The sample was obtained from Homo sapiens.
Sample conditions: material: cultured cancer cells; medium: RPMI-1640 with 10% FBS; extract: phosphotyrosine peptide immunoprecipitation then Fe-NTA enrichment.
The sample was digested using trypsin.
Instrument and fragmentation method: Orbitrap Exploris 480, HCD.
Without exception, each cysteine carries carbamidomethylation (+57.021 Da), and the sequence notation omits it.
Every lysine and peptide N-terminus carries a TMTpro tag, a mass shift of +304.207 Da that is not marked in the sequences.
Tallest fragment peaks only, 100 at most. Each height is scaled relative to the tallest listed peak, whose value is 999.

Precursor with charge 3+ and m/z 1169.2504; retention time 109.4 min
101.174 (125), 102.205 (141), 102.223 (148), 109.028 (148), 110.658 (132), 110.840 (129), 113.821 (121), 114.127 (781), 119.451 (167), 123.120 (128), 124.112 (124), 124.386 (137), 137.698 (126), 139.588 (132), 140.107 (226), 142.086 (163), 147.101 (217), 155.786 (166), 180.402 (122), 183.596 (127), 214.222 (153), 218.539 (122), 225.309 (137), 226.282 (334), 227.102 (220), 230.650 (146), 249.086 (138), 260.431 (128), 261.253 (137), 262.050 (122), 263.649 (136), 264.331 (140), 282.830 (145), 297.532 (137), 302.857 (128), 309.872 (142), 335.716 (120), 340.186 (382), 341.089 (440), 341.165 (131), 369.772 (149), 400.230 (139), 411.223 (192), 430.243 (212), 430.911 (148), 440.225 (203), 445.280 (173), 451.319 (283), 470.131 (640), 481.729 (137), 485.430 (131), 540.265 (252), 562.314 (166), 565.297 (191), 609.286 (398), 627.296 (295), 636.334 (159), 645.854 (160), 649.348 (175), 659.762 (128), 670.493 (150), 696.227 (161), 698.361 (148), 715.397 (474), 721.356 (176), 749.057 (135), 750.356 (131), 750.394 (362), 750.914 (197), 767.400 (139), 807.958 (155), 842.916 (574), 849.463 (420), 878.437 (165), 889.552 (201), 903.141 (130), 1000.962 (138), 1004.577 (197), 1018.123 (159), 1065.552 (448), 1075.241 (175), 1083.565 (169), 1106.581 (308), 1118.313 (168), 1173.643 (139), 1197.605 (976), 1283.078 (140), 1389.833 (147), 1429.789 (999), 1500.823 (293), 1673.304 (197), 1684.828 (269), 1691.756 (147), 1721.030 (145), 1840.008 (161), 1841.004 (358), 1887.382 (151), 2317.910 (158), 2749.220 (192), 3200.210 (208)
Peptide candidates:
  QESTVSFNPY[+79.9663]EPELAPWAADKGPQR (0.99)
Modifications: phosphorylation on Y10 | Error: +2.3 ppm | Matched intensity: 33% | Bonds covered: 12 of 24 | Species: Homo sapiens
Peaks accounted for: int. PEL at 340.186, y3+ at 400.230, int. PELA at 411.223, y4-NH3+ at 440.225, y5++ at 445.280, int. PY[+79.9663]E at 470.131, b2+ at 562.314, b3+ at 649.348, int. PY[+79.9663]EPE at 696.227, y10++ at 715.397, b4+ at 750.394, y11++ at 750.914, b5+ at 849.463, y5+ at 889.552, y6+ at 1004.577, b7-H2O+ at 1065.552, b7+ at 1083.565, b8+ at 1197.605, y10+ at 1429.789, y11+ at 1500.823, y14+ at 1840.008